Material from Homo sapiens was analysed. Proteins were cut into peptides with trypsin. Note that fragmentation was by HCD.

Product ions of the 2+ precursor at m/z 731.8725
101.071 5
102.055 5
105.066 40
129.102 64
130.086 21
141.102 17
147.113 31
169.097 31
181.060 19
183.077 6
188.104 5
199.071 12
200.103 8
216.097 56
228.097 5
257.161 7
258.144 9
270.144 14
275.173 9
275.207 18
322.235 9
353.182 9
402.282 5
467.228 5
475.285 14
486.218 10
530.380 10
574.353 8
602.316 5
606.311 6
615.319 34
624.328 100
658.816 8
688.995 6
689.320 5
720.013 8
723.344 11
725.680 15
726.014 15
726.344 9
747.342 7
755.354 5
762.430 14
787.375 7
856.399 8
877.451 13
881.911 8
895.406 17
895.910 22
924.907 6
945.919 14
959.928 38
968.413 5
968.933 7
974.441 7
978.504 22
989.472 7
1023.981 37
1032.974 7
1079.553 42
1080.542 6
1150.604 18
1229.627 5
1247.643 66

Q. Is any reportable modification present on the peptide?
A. No reportable modification.

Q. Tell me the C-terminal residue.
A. K, lysine.

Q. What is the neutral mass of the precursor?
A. Taking the proton mass 1.00728 off the m/z and then multiplying by 2 gives 1461.730 Da.

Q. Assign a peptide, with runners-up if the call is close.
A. SQPATTDSTVTVQK (confidence 99%)

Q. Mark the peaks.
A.
imm. Q: 101.071
y1-H2O: 129.102
y1-NH3: 130.086
internal PA-CO: 141.102
y1: 147.113
internal PA: 169.097
a2: 188.104
b2-NH3: 199.071
b2: 216.097
y2-H2O: 257.161
y2-NH3: 258.144
internal PAT: 270.144
y2: 275.173
b5-H2O: 467.228
y4: 475.285
internal PATTD: 486.218
y5: 574.353
y12-H2O 2+: 615.319
y12 2+: 624.328
y7: 762.430
y8: 877.451
y9: 978.504
y10: 1079.553
y11: 1150.604
y12-H2O: 1229.627
y12: 1247.643